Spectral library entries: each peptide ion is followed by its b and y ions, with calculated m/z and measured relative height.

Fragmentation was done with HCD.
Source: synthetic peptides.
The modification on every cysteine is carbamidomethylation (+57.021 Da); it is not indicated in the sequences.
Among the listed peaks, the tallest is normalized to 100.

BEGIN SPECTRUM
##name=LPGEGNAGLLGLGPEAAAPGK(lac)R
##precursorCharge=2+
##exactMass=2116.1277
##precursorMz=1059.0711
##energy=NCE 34
|Ion m/z|norm. int. %|Ion|
|:-:|:-:|:-:|
|175.119|44|y1|
|211.144|8|b2|
|268.166|4|b3|
|397.208|5|b4|
|432.257|5|y3|
|529.309|66|y4|
|568.273|5|b6|
|600.346|26|y5|
|671.383|15|y6|
|696.331|13|b8|
|742.421|22|y7|
|809.415|13|b9|
|968.516|33|y9|
|979.521|5|b11|
|1002.529|7|y21++|
|1025.537|81|y10|
|1138.621|20|y11|
|1195.643|100|y12|
|1308.727|56|y13|
|1421.811|10|y14|
|1478.833|40|y15|
|1549.870|14|y16|
|1720.934|8|y18|
|1906.998|5|y20|
END SPECTRUM

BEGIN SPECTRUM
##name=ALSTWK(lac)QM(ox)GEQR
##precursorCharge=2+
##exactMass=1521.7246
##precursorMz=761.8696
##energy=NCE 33
|Ion m/z|norm. int. %|Ion|
|:-:|:-:|:-:|
|175.119|52|y1|
|185.128|69|b2|
|272.160|9|b3|
|303.178|40|y2|
|432.220|9|y3|
|489.242|61|y4|
|575.769|18|y8++|
|636.277|36|y5|
|764.336|100|y6|
|964.452|92|y7|
|1150.531|46|y8|
|1251.579|18|y9|
|1338.611|38|y10|
END SPECTRUM

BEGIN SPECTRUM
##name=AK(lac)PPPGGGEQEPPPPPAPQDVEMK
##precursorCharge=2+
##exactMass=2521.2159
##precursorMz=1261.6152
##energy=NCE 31
|Ion m/z|norm. int. %|Ion|
|:-:|:-:|:-:|
|147.113|10|y1|
|272.160|70|b2|
|278.153|5|y2|
|369.213|13|b3|
|407.196|17|y3|
|466.266|12|b4|
|506.264|21|y4|
|620.340|8|b6|
|621.291|18|y5|
|846.403|51|y7|
|980.459|15|y19++|
|1077.512|27|y21++|
|1111.545|39|y10|
|1120.527|7|b11|
|1126.039|96|y22++|
|1208.598|35|y11|
|1305.651|9|y12|
|1402.703|100|y13|
|1531.746|6|y14|
|1845.869|10|y17|
END SPECTRUM

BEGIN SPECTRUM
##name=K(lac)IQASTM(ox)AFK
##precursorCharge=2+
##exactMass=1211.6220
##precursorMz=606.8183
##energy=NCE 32
|Ion m/z|norm. int. %|Ion|
|:-:|:-:|:-:|
|147.113|61|y1|
|294.181|24|y2|
|314.207|87|b2|
|365.218|11|y3|
|442.266|21|b3|
|506.760|1|y9++|
|512.254|13|y4|
|513.303|4|b4|
|613.301|11|y5|
|700.333|32|y6|
|701.383|1|b6|
|771.371|68|y7|
|848.418|9|b7|
|899.429|100|y8|
|919.455|4|b8|
|1012.513|18|y9|
END SPECTRUM